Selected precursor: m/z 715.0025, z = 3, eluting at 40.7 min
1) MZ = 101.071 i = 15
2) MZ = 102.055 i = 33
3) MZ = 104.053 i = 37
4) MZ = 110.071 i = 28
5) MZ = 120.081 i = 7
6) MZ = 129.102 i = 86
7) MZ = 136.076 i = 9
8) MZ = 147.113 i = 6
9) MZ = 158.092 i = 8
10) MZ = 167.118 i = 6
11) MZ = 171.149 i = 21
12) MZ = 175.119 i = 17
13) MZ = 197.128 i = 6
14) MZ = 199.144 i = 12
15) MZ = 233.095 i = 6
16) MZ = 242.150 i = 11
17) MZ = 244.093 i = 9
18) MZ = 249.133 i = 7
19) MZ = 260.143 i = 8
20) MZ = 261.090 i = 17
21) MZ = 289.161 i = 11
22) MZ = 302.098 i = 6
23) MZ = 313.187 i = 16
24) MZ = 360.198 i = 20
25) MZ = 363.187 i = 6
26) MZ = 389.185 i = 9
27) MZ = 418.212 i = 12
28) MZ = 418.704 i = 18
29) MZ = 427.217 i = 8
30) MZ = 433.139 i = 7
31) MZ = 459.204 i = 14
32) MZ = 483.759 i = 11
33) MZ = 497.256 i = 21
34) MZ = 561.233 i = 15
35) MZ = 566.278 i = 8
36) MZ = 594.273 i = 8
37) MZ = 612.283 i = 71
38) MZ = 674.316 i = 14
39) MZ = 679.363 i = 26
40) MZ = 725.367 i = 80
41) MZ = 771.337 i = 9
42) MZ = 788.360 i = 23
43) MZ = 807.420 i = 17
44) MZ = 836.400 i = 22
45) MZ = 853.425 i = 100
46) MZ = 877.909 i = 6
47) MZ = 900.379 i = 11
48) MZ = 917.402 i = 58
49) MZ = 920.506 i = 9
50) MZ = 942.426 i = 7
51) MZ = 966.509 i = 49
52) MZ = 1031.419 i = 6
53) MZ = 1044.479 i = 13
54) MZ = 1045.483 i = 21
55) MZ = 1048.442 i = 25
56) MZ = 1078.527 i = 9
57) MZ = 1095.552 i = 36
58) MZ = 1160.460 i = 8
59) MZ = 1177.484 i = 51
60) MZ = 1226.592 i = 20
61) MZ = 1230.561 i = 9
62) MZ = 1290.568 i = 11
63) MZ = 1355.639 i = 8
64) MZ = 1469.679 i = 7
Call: KMEGDLNEMEIQLS[+27.9949]HANR, fairly confident
PTMs: formylation on S14 | Chemical formula: C87H143N27O32S2 | Theoretical neutral mass: 2141.9834 Da | Precursor error: +1.1 ppm | Bond coverage: 15 of 17 | Precursor neutral mass: 2141.986 Da
Peak labels:
175.119	y1
289.161	y2
360.198	y3
497.256	y4
249.133	y4(2+)
612.283	y5
725.367	y6
363.187	y6(2+)
853.425	y7
427.217	y7(2+)
966.509	y8
483.759	y8(2+)
1095.552	y9
1226.592	y10
1355.639	y11
1469.679	y12
877.909	y15(2+)
942.426	y16(2+)
260.143	b2
389.185	b3
561.233	b5
674.316	b6
788.360	b7
917.402	b8
459.204	b8(2+)
1048.442	b9
1177.484	b10
1290.568	b11
158.092	y1-NH3
594.273	y5-H2O
836.400	y7-NH3
418.212	y7-H2O(2+)
418.704	y7-NH3(2+)
1078.527	y9-NH3
771.337	b7-NH3
900.379	b8-NH3
1031.419	b9-NH3
1160.460	b10-NH3
233.095	int ME-CO
242.150	int IQ
244.093	int NE
261.090	int ME
302.098	int EGD
433.139	int MEGD
101.071	Q immonium
102.055	E immonium
104.053	M immonium
110.071	H immonium

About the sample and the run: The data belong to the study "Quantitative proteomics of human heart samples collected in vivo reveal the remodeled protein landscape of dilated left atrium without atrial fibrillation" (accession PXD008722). Source species: Homo sapiens. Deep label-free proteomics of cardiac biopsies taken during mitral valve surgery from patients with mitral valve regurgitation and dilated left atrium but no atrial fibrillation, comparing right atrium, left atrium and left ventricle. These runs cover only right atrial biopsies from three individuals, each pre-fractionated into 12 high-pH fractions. The protein sample was treated with trypsin for digestion. Spectra were recorded on Q Exactive using HCD fragmentation.